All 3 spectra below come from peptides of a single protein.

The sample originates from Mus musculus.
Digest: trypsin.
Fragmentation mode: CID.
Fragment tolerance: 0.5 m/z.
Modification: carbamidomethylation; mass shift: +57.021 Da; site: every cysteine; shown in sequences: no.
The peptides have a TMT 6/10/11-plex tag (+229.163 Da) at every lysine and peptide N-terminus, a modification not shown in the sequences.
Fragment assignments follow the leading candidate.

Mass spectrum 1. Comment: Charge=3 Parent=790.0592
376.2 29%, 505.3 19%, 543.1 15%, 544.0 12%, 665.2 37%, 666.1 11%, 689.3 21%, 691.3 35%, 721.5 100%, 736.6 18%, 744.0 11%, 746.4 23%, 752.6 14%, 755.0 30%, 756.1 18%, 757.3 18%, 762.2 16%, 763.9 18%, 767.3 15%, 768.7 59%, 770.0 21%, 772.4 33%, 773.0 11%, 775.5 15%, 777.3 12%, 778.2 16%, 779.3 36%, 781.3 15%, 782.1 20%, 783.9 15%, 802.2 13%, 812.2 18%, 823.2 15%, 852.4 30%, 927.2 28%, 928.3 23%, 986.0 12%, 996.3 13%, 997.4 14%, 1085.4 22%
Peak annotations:
376.2  y1
505.3  y2
543.1  b7++
665.2  y3
666.1  y3 iso1
691.3  y9++
721.5  b10++
770.0  b11-H2O++
779.3  b11++
783.9  p-H2O+++
812.2  y4
823.2  b5
852.4  b12++
927.2  y5
1085.4  b7
Suggested sequence: EVMYAYVDQLDFCEK 99%

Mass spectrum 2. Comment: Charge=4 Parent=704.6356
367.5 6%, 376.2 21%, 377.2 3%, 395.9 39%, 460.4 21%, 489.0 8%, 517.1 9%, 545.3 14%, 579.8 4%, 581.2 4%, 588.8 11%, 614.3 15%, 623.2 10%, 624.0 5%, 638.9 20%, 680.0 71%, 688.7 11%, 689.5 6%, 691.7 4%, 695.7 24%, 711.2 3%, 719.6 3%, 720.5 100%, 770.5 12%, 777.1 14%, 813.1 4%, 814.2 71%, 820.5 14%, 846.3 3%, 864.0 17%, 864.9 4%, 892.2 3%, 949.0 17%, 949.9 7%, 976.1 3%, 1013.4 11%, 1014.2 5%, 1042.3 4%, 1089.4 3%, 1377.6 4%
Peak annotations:
367.5  y2++
376.2  y1
377.2  y1 iso1
395.9  y3++
460.4  y4++
489.0  b6++
517.1  y5++
545.3  b7++
588.8  b8++
614.3  y12+++
623.2  b9-H2O++
638.9  y7++
680.0  b10-H2O++
688.7  b10++
720.5  y8++
770.5  b11++
777.1  y9++
820.5  y10++
864.0  y11++
949.0  b14++
1013.4  b15++
1042.3  b16++
1089.4  b7
Suggested sequence: DLPEEYLSSIYDEIEGKK 99%

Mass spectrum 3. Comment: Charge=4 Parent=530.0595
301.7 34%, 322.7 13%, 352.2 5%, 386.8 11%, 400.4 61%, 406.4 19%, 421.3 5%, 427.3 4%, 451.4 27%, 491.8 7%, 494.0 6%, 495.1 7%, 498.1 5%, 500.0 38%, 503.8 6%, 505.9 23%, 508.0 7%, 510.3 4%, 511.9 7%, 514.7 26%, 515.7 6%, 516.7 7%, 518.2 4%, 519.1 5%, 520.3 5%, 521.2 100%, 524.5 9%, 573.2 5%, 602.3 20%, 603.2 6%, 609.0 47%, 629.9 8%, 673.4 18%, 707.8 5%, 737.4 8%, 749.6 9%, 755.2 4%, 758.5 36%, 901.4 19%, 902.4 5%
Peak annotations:
301.7  y3++
322.7  b4++
352.2  y4++
386.8  b5++
421.3  b6-H2O++
427.3  b2-H2O
451.4  y6++
573.2  b3
602.3  y3
603.2  y3 iso1
609.0  b7++
629.9  y7++
673.4  y8++
707.8  b9++
737.4  y9++
749.6  b10-H2O++
758.5  b10++
901.4  y6
902.4  y6 iso1
Suggested sequence: QSQAQSKPTTPEK 99%

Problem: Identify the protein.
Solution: Brefeldin A-inhibited guanine nucleotide-exchange protein 2 (Arfgef2, A2A5R2).